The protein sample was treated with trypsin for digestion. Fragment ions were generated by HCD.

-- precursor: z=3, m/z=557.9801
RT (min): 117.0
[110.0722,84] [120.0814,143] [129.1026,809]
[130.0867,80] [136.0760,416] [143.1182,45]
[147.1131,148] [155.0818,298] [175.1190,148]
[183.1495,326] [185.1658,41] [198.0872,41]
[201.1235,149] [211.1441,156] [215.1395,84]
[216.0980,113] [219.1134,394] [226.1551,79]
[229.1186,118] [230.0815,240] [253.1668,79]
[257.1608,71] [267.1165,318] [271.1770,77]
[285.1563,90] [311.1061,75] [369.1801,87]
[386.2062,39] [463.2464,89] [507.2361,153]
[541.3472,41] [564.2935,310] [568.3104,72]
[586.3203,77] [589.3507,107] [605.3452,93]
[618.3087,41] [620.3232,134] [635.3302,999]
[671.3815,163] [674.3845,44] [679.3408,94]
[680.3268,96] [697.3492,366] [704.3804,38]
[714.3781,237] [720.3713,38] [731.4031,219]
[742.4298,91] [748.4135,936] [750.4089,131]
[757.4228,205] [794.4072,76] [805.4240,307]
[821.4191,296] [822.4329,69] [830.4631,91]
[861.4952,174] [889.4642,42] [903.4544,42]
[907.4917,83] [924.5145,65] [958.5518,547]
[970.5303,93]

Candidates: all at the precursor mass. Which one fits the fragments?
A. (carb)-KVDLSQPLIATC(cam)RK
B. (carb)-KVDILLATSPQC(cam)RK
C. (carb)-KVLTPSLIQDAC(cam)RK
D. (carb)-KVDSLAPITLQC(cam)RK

(carb)-KVDLSQPLIATC(cam)RK, candidate A. Matches (b and y ions) = 13 for A, 5 for B, 4 for C and 8 for D.

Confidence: almost certain, 99%
Peak identities:
129.1026 → y1-H2O+
130.0867 → y1-NH3+
147.1131 → y1+
183.1495 → PL-CO internal
198.0872 → SQ-H2O internal
201.1235 → LS internal
211.1441 → PL internal
216.0980 → SQ internal
229.1186 → DL internal
253.1668 → b2-H2O+
271.1770 → b2+
369.1801 → b3-NH3+
386.2062 → b3+
463.2464 → y3+
564.2935 → y4+
568.3104 → b5-H2O+
586.3203 → b5+
605.3452 → b11++
618.3087 → y5-NH3+
635.3302 → y5+
697.3492 → b6-NH3+
714.3781 → b6+
748.4135 → y6+
794.4072 → b7-NH3+
861.4952 → y7+
907.4917 → b8-NH3+
924.5145 → b8+
958.5518 → y8+